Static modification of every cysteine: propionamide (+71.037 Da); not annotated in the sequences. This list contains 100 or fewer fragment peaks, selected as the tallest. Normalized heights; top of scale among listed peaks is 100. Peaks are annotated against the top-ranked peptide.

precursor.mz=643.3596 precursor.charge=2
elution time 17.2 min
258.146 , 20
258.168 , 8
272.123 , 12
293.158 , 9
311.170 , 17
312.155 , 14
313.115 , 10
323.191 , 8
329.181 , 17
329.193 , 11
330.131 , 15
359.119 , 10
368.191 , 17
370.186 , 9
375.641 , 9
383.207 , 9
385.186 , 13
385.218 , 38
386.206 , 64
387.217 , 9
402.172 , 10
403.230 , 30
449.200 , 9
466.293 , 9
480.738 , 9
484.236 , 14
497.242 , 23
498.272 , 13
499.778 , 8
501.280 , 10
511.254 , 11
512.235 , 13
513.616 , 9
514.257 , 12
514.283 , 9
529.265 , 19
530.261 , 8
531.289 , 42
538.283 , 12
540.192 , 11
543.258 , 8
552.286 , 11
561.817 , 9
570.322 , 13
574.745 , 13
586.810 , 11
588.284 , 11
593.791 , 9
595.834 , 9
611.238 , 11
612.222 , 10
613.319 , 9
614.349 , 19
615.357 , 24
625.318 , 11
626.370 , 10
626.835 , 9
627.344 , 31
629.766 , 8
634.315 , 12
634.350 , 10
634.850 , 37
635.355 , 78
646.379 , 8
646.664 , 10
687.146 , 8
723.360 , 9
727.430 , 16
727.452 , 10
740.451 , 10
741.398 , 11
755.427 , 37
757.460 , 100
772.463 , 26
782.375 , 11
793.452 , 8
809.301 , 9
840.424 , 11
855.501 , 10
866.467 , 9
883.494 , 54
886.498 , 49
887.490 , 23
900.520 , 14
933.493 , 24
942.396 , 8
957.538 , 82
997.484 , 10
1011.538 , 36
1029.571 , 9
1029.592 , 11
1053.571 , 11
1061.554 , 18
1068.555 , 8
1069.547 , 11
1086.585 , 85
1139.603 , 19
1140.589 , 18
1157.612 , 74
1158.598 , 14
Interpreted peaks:
  403.230 y3 +QQK
  531.289 y4 +Q
  757.460 y6 +LL
  886.498 y7 +E
  957.538 y8 +A
  1086.585 y9 +E
  1157.612 y10 +A
  329.181 b3 +KAE
  529.265 b5 +AE
  755.427 b7 +LL
  883.494 b8 +Q
  1011.538 b9 +Q
  1139.603 b10 +Q
  258.146 y2-17
  385.218 y3-18
  386.206 y3-17
  514.257 y4-17
  627.344 y5-17
  1068.555 y9-18
  1069.547 y9-17
  1140.589 y10-17
  311.170 b3-18
  312.155 b3-17
  511.254 b5-18
  512.235 b5-17
  625.318 b6-17
  866.467 b8-17
  634.350 precursor-18^2
  634.850 precursor-17^2
  272.123 internal AEA
  330.131 internal EAE
  385.186 internal QQQ
Ranked matches:
1. KAEAELLQQQK - 99%
Calculated monoisotopic mass: 1284.7038 Da; Precursor error: +0.7 ppm; Backbone bonds with an ion: 9 of 10; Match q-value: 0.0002; Specificity: one end was not made by the enzyme; Residues the ladder does not order: none

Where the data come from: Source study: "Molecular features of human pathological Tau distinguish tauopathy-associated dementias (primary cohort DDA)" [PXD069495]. Sample organism: Homo sapiens. Recorded for this sample: material: cerebral cortex; clinical group: Alzheimer disease; extract: sarkosyl-insoluble fraction. enzyme=trypsin. MS used: timsTOF Pro.